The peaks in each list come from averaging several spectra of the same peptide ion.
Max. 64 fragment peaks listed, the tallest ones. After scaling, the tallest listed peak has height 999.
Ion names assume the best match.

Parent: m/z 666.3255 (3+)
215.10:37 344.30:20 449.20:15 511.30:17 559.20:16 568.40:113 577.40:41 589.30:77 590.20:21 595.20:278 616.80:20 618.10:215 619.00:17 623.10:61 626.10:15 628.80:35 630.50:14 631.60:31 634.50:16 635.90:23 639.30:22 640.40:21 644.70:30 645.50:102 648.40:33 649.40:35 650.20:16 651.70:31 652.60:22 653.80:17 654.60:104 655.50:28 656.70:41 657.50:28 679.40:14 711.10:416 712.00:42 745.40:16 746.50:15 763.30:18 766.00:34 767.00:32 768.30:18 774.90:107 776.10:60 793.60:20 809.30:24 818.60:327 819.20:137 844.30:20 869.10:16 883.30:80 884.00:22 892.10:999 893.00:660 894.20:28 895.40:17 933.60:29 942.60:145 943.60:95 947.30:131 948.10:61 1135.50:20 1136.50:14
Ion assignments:
1135.50 → y9
568.40 → y9²⁺
618.10 → y10²⁺ +V
711.10 → y11²⁺ +W
774.90 → y12²⁺ +Q
818.60 → y13²⁺ +S
892.10 → y14²⁺ +F
595.20 → y14³⁺
942.60 → y15²⁺ +T
628.80 → y15³⁺
215.10 → b2 +IT
577.40 → b5 +FSQ
344.30 → b3-H2O
883.30 → y14-H2O²⁺ or y14-NH3²⁺
1136.50 → y9 M+1
Peptide call: ITFSQWVPLMDESC(+57.02)RK (prob. 99%)
Calculated mass: 1995.9547 Da
Bond coverage: 7 of 15
Order taken from the database: P8-K16

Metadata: Source organism: Rattus norvegicus. Precursor fragmentation: CID. Low-resolution MS/MS; allow 0.5 m/z on fragment masses.